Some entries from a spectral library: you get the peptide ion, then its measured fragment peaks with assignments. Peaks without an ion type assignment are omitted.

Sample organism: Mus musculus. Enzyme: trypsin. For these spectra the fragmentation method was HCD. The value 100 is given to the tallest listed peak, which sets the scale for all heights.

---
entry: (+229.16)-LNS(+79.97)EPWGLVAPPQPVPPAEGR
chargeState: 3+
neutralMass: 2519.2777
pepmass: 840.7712
mass: [101.072,141.103,159.092,167.118,169.098,169.134,175.119,195.114,197.129,198.124,226.119,230.171,232.141,313.667,323.172,341.162,343.255,420.226,457.298,466.753,519.294,526.320,529.274,572.811,609.301,626.328,655.363,753.339,822.449,933.480,950.507,995.518,1047.561,1093.494,1108.604,1127.587,1144.614,1178.582,1206.577,1207.673,1215.642,1278.701]
int: [21.2,11.4,6.6,8.8,7.4,9.1,8.0,12.9,7.1,7.3,41.9,26.6,24.0,24.8,33.5,13.1,10.4,7.5,18.2,10.6,9.2,26.4,8.6,57.8,18.7,65.6,62.9,15.3,100.0,10.8,8.3,28.0,41.9,34.5,23.6,7.3,62.5,5.9,10.3,16.9,13.4,11.3]
label: ["Q immonium","int(AP-CO)","W immonium","int(PP-CO)","int(AP)","int(PV-CO)","y1","int(PP)","int(PV)","int(PQ-CO)","int(PQ)","whole tag","y2","y6 2+","int(PPQ)","int(PWG)","b1","int(PPQP)","b2","y9-H2O 2+","int(PPQPV)","b3-H3PO4","y5","y11 2+","y6-NH3","y6","b4-H3PO4","b4","y8","y9-NH3","y9","b7-H3PO4","y10","b7","b8-H3PO4","y11-NH3","y11","a8","b8","b9-H3PO4","y12","b10-H3PO4"]
Confidence in the match: 99%

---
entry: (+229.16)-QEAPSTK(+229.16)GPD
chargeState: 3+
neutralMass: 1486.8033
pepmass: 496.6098
mass: [102.056,155.082,230.171,231.098,288.119,330.235,358.230,459.279,487.273,530.314,558.310,600.856,645.380,833.459]
int: [5.2,21.0,68.6,31.4,18.1,4.2,32.5,5.5,100.0,7.3,60.9,5.2,7.8,5.9]
label: ["E immonium","int(GP)","whole tag","y2","y3","a1","b1","a2","b2","a3","b3","b7 2+","y4","y6"]
Confidence in the match: 99%